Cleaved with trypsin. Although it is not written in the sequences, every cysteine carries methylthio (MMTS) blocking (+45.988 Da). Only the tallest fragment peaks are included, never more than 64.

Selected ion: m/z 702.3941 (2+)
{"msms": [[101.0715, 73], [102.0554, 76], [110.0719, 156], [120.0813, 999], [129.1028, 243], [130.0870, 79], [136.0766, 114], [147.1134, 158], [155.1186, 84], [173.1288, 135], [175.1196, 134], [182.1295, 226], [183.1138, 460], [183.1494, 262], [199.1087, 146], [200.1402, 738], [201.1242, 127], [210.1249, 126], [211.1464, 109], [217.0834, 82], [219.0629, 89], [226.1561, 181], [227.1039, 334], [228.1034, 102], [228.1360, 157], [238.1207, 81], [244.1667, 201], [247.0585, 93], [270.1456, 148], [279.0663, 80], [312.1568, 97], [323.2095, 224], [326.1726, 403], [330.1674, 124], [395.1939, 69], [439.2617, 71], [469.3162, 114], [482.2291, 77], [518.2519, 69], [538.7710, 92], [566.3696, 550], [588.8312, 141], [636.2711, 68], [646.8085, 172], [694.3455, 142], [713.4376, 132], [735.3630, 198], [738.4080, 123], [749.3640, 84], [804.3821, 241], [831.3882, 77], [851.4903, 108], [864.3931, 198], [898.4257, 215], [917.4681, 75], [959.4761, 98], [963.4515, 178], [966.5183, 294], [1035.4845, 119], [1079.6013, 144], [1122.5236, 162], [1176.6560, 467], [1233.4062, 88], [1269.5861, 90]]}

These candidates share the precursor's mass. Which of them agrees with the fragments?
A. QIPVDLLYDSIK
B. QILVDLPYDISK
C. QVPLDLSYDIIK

QVPLDLSYDIIK (C). A count of matched b and y ions gives 4 for A, 1 for B and 8 for C.

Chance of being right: 99%
Interpreted peaks:
ion	m/z
a1	101.0715
y1-H2O	129.1028
y1-NH3	130.0870
imm(Y)	136.0766
y1	147.1134
a2	200.1402
b2-H2O	210.1249
b2	228.1360
int. PLD	326.1726
y10^2+	588.8312
y6	738.4080
y7	851.4903
y8	966.5183
y9	1079.6013
y10	1176.6560